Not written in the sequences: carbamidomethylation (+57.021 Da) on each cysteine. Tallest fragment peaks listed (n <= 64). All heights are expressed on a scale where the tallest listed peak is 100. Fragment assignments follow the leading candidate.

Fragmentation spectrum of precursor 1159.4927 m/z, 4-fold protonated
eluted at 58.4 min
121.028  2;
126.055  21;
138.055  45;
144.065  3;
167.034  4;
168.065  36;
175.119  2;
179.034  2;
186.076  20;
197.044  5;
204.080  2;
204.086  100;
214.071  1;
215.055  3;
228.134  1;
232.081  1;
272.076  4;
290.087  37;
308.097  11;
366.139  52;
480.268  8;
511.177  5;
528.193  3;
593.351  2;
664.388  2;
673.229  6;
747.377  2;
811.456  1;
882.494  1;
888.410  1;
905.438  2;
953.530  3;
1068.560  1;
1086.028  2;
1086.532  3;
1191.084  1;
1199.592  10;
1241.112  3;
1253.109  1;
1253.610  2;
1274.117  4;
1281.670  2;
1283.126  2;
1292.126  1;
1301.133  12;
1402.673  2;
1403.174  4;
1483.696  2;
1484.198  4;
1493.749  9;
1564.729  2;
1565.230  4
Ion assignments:
- HexNAc fragment, 138.055
- HexNAc fragment, 144.065
- HexNAc-2H2O, 168.065
- y1, 175.119
- HexNAc-H2O, 186.076
- HexNAc, 204.086
- b2, 228.134
- NeuGc-H2O, 290.087
- NeuGc, 308.097
- HexHexNAc, 366.139
- y4, 480.268
- Hex2HexNAc, 528.193
- y5, 593.351
- y6, 664.388
- y14²⁺, 747.377
- y7, 811.456
- y8, 882.494
- b9-NH3, 888.410
- b9, 905.438
- y9, 953.530
- y10, 1068.560
- y21²⁺, 1086.028
- y21²⁺+i, 1086.532
- Y0²⁺, 1199.592
- y12, 1281.670
- Y1²⁺, 1301.133
- Y2²⁺, 1402.673
- Y2²⁺+i, 1403.174
- Y3²⁺, 1483.696
- Y3²⁺+i, 1484.198
- y14, 1493.749
- Y4²⁺, 1564.729
- Y4²⁺+i, 1565.230
Candidate: N(HexNAc4Hex5NeuGc2)ISEGFSGIPDNVDAAFALPAHR
How sure: 90%
Close rivals: none
Elemental formula: C190H296N36O97
Theoretical neutral mass: 4633.9336 Da
Error: +1.7 ppm
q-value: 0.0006
Precursor neutral mass: 4633.942 Da

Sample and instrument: Biological source: Mus musculus. Proteins from plasma digested with trypsin, peptides fractionated offline (Dionex Ultimate 3000), separated by Easy-nLC 1200 and measured on Orbitrap Exploris 480 or Q Exactive HF; DDA library runs, DIA for samples. Conditions of this sample: material: blood plasma. For digestion, trypsin was used. Method used for fragmentation: HCD.